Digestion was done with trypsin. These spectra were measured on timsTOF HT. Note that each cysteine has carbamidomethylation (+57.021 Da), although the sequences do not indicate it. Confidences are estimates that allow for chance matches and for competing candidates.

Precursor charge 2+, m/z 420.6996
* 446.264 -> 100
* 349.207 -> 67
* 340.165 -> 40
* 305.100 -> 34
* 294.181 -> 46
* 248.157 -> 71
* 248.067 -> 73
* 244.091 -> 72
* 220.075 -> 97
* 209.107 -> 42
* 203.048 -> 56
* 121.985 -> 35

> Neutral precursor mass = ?
839.385 Da; that is (m/z − 1.00728) times 2.

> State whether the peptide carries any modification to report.
None to report.

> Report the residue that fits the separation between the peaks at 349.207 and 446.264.
The gap equals 97.057 and corresponds to proline (P), which has a residue mass of 97.053.

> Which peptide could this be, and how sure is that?
CSFPTTK
Certainty: high, 95%

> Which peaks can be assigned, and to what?
- a2+, 220.075
- b2+, 248.067
- y2+, 248.157
- y3+, 349.207
- y4+, 446.264